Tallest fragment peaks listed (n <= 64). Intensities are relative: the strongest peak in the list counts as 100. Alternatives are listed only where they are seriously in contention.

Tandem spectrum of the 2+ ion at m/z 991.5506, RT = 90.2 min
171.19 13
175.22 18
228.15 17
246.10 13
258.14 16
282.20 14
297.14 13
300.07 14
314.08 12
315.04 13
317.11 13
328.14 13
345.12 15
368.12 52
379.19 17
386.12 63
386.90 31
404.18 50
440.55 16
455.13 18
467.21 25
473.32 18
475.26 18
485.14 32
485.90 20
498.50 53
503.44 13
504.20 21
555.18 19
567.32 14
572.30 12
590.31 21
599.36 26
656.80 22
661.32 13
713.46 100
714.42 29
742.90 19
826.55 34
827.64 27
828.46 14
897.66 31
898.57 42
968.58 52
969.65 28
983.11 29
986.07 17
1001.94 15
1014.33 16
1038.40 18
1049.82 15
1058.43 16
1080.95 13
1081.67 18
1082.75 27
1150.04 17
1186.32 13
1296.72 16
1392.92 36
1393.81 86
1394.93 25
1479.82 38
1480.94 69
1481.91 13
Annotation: y1 = 175.22; b3-18 = 228.15; b3 = 246.10; b4-18 = 315.04; b5-18 = 386.12; b5 = 404.18; a6 = 475.26; y10^2 or b6-18 = 485.14; y4 = 498.50; b6 = 503.44; b7-18 = 572.30; b7 = 590.31; y5 = 599.36; y7 = 713.46; y7 isotope = 714.42; y8 = 826.55; y9 = 897.66; y10 = 968.58; y10 isotope = 969.65; y11 = 1081.67; y14 = 1392.92; y15 = 1479.82
Best match: SASSAVSPDVLAAIGGTPLIR
How sure: 0.99
Monoisotopic mass: 1981.0844 Da; Error: +1.1 ppm; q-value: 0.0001; Source protein: Cysteine synthase A (KEC54_08120, A0AAX3WJ01); Residues: 2-22; Species: Methylorubrum extorquens; Measured neutral mass: 1981.087 Da; Order not fixed by the main ion series: S1-S3, S4-A5, P8-V10, P18-I20

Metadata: Sample organism: Methylorubrum extorquens PA1. Experimental condition: strain: PA1; material: bacterial cells. Digestion was done with trypsin. Spectra were recorded on Orbitrap Fusion using HCD fragmentation. Fragment m/z values are accurate only to about 0.5.